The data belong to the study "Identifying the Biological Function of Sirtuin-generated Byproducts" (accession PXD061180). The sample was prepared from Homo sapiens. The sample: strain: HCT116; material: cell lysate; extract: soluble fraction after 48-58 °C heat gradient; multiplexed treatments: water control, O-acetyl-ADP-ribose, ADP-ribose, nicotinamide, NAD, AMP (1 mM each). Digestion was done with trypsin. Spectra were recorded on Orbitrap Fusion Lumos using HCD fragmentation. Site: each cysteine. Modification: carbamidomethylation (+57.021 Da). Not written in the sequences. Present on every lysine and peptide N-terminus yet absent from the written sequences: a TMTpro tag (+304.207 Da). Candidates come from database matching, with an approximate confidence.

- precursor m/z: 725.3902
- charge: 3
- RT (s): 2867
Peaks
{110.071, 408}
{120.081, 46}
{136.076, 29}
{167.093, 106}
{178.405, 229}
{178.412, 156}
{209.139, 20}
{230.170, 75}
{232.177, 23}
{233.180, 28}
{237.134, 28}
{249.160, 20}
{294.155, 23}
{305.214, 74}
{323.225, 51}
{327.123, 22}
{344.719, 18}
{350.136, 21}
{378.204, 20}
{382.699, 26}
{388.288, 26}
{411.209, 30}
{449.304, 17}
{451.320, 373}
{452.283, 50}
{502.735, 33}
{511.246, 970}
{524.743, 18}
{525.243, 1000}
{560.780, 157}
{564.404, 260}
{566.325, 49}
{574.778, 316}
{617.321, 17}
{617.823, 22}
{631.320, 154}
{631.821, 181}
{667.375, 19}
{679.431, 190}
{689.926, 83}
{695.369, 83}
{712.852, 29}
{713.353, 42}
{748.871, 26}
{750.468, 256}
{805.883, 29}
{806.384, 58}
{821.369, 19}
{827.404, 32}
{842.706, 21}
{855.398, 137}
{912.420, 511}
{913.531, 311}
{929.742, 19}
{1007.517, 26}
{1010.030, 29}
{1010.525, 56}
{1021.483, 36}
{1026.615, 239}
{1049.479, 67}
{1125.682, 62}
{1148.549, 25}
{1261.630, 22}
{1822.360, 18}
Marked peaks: 451.320 [y1], 564.404 [y2], 679.431 [y3], 750.468 [y4], 913.531 [y5], 1026.615 [y6], 1125.682 [y7], 452.283 [b1], 566.325 [b2], 695.369 [b3], 855.398 [b4], 912.420 [b5], 1049.479 [b6], 525.243 [b6²⁺], 1148.549 [b7], 574.778 [b7²⁺], 1261.630 [b8], 631.320 [b8²⁺], 712.852 [b9²⁺], 805.883 [b11²⁺], 667.375 [a3], 827.404 [a4], 1021.483 [a6], 209.139 [HV-CO internal], 237.134 [HV internal], 294.155 [GHV internal], 350.136 [YAD internal], 110.071 [Imm-H], 120.081 [Imm-F], 136.076 [Imm-Y], 305.214 [cleaved tag], 631.821 [b8²⁺ 13C], 713.353 [b9²⁺ 13C]
Interpretation: FNECGHVLYADIK (confidence 0.99)
Modified residues: only the fixed ones | Chemical formula: C86[13C]14H154N20[15N]4O27S | Theoretical neutral mass: 2173.1487 Da | Share of listed intensity explained: 68% | Bond coverage: 12 of 12 | Organism: Homo sapiens | Residues whose order the peaks leave open: none